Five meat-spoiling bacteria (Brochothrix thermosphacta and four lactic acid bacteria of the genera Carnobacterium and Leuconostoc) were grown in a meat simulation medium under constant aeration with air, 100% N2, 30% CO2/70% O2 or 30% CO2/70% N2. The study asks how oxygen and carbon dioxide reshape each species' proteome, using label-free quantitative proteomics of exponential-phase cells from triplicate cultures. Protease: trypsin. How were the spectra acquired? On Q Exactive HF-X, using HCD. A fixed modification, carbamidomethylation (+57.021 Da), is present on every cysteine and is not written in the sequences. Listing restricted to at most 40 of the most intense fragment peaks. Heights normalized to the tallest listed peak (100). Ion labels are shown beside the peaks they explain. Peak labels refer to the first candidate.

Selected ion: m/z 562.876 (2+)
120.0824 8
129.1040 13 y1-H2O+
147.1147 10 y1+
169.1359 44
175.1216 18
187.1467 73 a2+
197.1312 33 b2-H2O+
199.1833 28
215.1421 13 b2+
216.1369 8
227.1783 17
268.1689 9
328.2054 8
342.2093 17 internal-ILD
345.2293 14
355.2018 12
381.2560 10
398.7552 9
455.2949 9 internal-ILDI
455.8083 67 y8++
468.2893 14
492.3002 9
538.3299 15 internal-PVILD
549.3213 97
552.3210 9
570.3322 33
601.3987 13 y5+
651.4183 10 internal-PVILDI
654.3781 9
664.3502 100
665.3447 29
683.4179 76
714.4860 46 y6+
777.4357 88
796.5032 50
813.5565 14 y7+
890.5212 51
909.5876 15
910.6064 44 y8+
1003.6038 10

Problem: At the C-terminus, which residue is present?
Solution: Lysine, written K.

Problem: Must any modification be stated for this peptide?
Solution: No, none.

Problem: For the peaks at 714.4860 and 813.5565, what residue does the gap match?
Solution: Between the peaks lies a gap of 99.0705, matching valine (V), for which the residue mass is 99.0684.

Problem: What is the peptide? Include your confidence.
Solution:
1. TIPVILDIIK (0.99)
Probable co-eluting peptide: SKSPVAIIILDGFGLR (3+), giving y1+ 175.1216, b2+ 216.1369, y3+ 345.2293, y4+ 492.3002, y5+ 549.3213, b6+ 570.3322, y6+ 664.3502, b7+ 683.4179, y7+ 777.4357, b8+ 796.5032, y8+ 890.5212, b9+ 909.5876, y9+ 1003.6038